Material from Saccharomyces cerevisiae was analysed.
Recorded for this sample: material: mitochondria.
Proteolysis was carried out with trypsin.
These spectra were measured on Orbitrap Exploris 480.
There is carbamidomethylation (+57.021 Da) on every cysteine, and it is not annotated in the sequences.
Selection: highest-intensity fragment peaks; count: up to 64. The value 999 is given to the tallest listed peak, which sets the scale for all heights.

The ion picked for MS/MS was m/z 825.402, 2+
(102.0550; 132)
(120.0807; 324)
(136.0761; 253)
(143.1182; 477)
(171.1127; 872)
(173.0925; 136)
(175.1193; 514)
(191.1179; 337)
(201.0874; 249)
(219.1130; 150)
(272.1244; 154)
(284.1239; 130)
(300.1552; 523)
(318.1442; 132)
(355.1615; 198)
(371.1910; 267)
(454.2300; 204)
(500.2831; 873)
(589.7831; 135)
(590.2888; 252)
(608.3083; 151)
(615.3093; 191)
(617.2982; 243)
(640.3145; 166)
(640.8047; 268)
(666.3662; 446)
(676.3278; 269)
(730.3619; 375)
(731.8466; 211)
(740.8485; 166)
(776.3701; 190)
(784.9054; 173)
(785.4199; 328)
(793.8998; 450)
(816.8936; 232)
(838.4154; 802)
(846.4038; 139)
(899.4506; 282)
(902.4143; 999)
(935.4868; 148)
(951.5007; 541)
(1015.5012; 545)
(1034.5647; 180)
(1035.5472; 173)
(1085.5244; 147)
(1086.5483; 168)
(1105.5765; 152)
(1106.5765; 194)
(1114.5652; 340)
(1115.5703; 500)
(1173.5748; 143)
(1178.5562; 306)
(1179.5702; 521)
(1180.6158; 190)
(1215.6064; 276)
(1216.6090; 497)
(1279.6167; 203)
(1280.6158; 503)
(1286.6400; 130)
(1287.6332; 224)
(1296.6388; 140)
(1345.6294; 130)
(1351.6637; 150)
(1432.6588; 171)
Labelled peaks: 102.06: immonium E; 136.08: immonium Y; 143.12: a2; 171.11: b2; 175.12: y1; 272.12: internal-AEA; 300.16: b3; 371.19: b4; 454.23: b5-H2O; 589.78: y10++; 608.31: y11-CH4SO++; 617.30: b6-H2O; 640.31: y11++; 666.37: y6-CH4SO; 730.36: y6; 731.85: y13-NH3++; 816.89: precursor-NH3++; 838.42: y8-CH4SO; 902.41: y8; 951.50: y9-CH4SO; 1015.50: y9; 1114.57: y10-CH4SO; 1178.56: y10; 1215.61: y11-CH4SO; 1279.62: y11; 1286.64: y12-CH4SO
Candidates:
1. VAEATYLGDHTM[+15.9949]AVR 95%
Modified residues: oxidation on M12
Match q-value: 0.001
Source protein: Cytochrome c oxidase subunit 3 (COX3, P00420)
Protein positions: 70-84
Taxon: Saccharomyces cerevisiae
Precursor neutral mass: 1648.789 Da
Specificity: one end was not made by the enzyme
Order taken from the database: V1-A2, G8-D9, H10-V14